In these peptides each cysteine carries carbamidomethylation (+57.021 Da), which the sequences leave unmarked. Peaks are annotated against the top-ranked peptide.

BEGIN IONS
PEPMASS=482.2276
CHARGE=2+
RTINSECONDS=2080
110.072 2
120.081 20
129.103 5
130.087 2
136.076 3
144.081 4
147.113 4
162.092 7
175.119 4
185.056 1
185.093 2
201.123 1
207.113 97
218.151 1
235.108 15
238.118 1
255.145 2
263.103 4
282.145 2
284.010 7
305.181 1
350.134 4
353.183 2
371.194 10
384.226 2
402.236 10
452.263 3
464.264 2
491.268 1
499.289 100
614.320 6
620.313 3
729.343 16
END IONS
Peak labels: 147.11 y_1 +K; 218.15 y_2 +A; 305.18 y_3 +S; 402.24 y_4 +P; 499.29 y_5 +P; 614.32 y_6 +D; 729.34 y_7 +D; 235.11 b_2 +SF; 350.13 b_3 +D; 129.10 y_1-H2O; 130.09 y_1-NH3; 201.12 y_2-NH3; 384.23 y_4-H2O; 207.11 a_2; 185.09 internal-PS; 263.10 internal-FD; 282.15 internal-PPS; 353.18 internal-PPSA; 120.08 imm(F)
Putative peptide: SFDDPPSAK
Probability correct: 0.99
Mods: none; Molecular formula: C42H62N10O16; Calculated mass: 962.4345 Da; Mass error: +6.3 ppm; Matched intensity: 85%; Bond coverage: 7 of 8; Stretches of unproven order: S1-F2

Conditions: This sample is of Homo sapiens origin. Note that fragmentation was by HCD.